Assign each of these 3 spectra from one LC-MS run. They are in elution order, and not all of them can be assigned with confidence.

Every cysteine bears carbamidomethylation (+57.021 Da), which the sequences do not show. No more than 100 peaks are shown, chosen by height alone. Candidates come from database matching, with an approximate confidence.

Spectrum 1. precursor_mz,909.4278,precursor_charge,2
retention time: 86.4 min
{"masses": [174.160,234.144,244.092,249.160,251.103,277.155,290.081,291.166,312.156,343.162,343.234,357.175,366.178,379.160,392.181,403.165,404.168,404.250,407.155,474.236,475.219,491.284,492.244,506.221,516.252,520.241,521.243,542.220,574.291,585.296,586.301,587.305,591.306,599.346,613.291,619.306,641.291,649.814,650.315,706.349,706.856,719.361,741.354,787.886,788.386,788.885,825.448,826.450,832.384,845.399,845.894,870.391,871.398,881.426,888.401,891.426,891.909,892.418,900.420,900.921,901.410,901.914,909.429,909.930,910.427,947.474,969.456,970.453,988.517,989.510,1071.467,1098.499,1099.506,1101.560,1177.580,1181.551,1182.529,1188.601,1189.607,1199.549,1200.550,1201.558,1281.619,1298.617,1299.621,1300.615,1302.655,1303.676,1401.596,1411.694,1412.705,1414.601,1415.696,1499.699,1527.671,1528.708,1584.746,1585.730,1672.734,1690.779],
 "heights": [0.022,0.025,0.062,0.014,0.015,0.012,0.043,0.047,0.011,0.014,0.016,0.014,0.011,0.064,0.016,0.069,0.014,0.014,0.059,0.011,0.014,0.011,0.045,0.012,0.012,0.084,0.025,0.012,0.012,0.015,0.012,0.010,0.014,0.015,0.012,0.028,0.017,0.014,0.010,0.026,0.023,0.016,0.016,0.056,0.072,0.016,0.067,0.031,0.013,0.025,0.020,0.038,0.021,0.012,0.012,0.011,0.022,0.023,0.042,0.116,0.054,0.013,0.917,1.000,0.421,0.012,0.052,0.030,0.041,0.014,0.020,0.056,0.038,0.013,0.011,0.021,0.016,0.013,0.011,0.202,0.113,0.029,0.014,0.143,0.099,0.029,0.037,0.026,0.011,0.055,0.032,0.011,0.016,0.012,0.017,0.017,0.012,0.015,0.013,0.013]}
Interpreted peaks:
  234.144 y2+
  291.166 y3+
  404.250 y4+
  491.284 y5+
  719.361 y8+
  870.391 y9+
  969.456 y10+
  1098.499 y11+
  1199.549 y12+
  1298.617 y13+
  649.814 y13++
  1411.694 y14+
  706.349 y14++
  787.886 y15++
  845.399 y16++
  244.092 b3+
  407.155 b4+
  520.241 b5+
  619.306 b6+
  1414.601 b14+
  1527.671 b15+
  1181.551 y12-H2O+
  1182.529 y12-NH3+
  641.291 y13-NH3++
  379.160 a4+
  492.244 a5+
  1499.699 a15+
  900.420 precursor-H2O++
  900.921 precursor-NH3++
  909.429 precursor++
  249.160 internal-YL-CO
  277.155 internal-YL
  392.181 internal-DYL
  521.243 b5+ iso1
  650.315 y13++ iso1
  706.856 y14++ iso1
  788.386 y15++ iso1
  788.885 y15++ iso2
  845.894 y16++ iso1
  871.398 y9+ iso1
  909.930 precursor++ iso1
  910.427 precursor++ iso2
  970.453 y10+ iso1
  1099.506 y11+ iso1
  1200.550 y12+ iso1
  1201.558 y12+ iso2
  1299.621 y13+ iso1
  1300.615 y13+ iso2
  1412.705 y14+ iso1
Best hit: GADYLVTEVENGGSLGSK with a sodium ion in place of a proton (+21.982 Da); the site is not settled
Certainty: strong

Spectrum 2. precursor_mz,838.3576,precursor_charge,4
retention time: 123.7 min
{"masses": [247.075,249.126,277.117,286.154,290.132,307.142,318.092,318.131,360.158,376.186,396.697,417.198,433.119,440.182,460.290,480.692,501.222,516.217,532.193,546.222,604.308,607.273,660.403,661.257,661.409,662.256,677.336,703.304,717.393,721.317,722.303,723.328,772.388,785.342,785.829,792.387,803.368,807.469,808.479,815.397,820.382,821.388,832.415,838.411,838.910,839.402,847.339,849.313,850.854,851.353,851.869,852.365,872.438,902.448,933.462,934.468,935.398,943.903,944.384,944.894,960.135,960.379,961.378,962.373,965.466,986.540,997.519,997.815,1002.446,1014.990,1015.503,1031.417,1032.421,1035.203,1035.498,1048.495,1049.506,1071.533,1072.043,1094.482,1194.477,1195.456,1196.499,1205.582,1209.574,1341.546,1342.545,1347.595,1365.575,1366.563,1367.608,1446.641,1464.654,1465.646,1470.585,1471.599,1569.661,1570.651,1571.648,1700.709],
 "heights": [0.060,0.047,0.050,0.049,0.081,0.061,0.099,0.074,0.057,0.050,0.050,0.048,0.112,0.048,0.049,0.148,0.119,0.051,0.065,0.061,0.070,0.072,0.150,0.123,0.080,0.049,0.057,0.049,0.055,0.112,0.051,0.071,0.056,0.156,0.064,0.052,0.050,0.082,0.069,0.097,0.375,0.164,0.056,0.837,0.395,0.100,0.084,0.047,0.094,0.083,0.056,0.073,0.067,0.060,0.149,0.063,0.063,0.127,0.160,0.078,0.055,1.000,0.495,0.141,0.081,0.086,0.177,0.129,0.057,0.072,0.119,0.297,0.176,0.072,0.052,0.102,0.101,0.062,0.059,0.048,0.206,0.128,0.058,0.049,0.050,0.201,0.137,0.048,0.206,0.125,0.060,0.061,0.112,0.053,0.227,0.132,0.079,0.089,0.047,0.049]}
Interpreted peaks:
  307.142 y2+
  501.222 y4+
  661.257 y5+
  847.339 y6+
  960.379 y7+
  480.692 y7++
  1031.417 y8+
  516.217 y8++
  1194.477 y9+
  1341.546 y10+
  1470.585 y11+
  1569.661 y12+
  785.342 y12++
  1700.709 y13+
  850.854 y13++
  943.903 y14++
  607.273 b5+
  721.317 b6+
  820.382 b7+
  933.462 b8+
  1048.495 b9+
  1365.575 b12+
  1464.654 b13+
  935.398 y14-NH3++
  703.304 b6-H2O+
  803.368 b7-NH3+
  1347.595 b12-H2O+
  1446.641 b13-H2O+
  792.387 a7+
  277.117 internal-EF
  286.154 internal-VW
  318.092 internal-DSD
  360.158 internal-MVE
  376.186 internal-VEF
  417.198 internal-VWM
  433.119 internal-DSDD
  440.182 internal-EFY
  662.256 y5+ iso1
  821.388 b7+ iso1
  851.353 y13++ iso1
  934.468 b8+ iso1
  961.378 y7+ iso1
  1032.421 y8+ iso1
  1049.506 b9+ iso1
  1342.545 y10+ iso1
  1465.646 b13+ iso1
  1471.599 y11+ iso1
  1570.651 y12+ iso1
  1571.648 y12+ iso2
Best hit: DTFDKNVLDSDDVWMVEFYAP(+15.99)WCGHCK
Certainty: weak
Next best: DTFDKNVLDSDDVWMVEFYAPW(+15.99)CGHCK (weak)
Same sequence; the site is what is uncertain.

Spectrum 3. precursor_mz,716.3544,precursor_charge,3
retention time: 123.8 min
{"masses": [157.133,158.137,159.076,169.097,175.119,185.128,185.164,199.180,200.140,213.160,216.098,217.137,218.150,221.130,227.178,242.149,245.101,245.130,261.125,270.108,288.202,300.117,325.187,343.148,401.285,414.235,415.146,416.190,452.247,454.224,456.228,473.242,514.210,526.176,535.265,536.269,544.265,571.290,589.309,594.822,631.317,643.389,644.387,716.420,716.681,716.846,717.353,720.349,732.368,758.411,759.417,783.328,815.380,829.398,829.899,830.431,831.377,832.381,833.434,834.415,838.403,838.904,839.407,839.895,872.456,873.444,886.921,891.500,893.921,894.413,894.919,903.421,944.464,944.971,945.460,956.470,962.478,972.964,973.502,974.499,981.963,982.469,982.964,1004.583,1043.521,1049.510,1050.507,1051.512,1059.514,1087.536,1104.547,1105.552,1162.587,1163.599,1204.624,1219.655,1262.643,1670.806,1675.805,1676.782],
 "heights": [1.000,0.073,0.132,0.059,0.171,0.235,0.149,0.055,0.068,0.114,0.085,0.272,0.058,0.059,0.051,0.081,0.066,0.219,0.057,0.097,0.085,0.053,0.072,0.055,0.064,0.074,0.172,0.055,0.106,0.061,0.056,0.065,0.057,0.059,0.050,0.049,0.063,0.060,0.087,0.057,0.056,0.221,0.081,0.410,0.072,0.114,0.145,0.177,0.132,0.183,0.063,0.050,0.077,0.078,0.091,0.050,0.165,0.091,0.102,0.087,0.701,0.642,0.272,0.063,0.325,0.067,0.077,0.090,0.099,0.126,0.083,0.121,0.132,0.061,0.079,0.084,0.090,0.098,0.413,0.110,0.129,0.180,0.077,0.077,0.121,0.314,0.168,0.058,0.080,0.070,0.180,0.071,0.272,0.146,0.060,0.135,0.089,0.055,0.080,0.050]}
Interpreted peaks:
  175.119 y1+
  288.202 y2+
  401.285 y3+
  643.389 y6+
  758.411 y7+
  872.456 y8+
  973.502 y9+
  1104.547 y10+
  245.130 b2+
  473.242 b4+
  831.377 b8+
  944.464 b9+
  1043.521 b10+
  956.470 y9-NH3+
  1087.536 y10-NH3+
  544.265 y10-NH3++
  829.398 y16-NH3++
  886.921 y17-NH3++
  217.137 a2+
  571.290 internal-PM(+15.99)GGIV
  644.387 y6+ iso1
  759.417 y7+ iso1
  829.899 y16-NH3++ iso1
  832.381 b8+ iso1
  945.460 b9+ iso1
  974.499 y9+ iso1
  1105.552 y10+ iso1
Best hit: MLLDPM(+15.99)GGIVMTNDGNAILR
Certainty: moderate

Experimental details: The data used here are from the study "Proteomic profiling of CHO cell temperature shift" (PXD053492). Origin (species): Cricetulus griseus. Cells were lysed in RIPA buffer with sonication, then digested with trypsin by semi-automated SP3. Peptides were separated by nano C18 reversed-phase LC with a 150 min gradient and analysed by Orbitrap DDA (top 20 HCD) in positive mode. Sample details: strain: CHO-K1 (monoclonal antibody producing); material: cells; medium: SFM-II; treatment: 37 °C (no shift). The protease here was trypsin. Peptides were fragmented with HCD and the spectra were recorded on Orbitrap Eclipse.